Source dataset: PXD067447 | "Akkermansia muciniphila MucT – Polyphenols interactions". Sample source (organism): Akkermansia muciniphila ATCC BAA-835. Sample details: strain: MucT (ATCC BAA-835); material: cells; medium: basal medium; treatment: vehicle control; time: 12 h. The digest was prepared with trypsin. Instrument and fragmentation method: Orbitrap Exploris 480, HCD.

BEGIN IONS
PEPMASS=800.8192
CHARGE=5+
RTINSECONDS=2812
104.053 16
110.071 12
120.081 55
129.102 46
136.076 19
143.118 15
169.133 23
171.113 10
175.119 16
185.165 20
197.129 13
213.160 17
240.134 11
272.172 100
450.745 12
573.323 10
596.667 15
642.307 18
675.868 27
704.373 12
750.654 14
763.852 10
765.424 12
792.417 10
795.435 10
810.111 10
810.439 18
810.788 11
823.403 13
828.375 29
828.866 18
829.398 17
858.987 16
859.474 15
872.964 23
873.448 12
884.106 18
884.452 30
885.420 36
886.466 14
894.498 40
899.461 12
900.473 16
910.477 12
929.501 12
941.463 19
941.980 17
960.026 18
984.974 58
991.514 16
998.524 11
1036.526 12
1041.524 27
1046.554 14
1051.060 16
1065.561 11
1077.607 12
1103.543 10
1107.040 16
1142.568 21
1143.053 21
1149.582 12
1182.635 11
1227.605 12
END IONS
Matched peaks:
ion	m/z
y17(2+)	984.97
immonium F	120.08
b17(2+)	894.50
y14(2+)	828.38
y18(2+)	1041.52
b12(2+)	675.87
int. PV-CO	169.13
y20(2+)	1142.57
y16(2+)	941.46
y11(2+)	642.31
b18(2+)	960.03
y24(3+)	884.11
immonium M	104.05
b20-H2O(2+)	1051.06
b16(2+)	858.99
y8	900.47
y1	175.12
y19(2+)	1107.04
b17(3+)	596.67
int. GL-CO	143.12
int. PV	197.13
b7	823.40
y8(2+)	450.75
immonium H	110.07
b14-NH3(2+)	765.42
y22(2+)	1227.61
int. GL	171.11
y13(2+)	763.85
Best hit: QRHDASKPLFGLPVGIAMLSLIEQDHMDGGPNRMLR (90%)
Modified residues: none; Formula: C173H283N53O50S3; Share of listed intensity explained: 47%; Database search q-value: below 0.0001; Protein: GreA/GreB family elongation factor (Amuc_0531, B2UNZ9); Position in protein: 350-385; Taxon: Akkermansia muciniphila; Observed mass: 3999.060 Da; Stretches of unproven order: Q1-K7, P8-L12, P13-V14, G15-I16, Q24-D25, H26-D28, G29-L35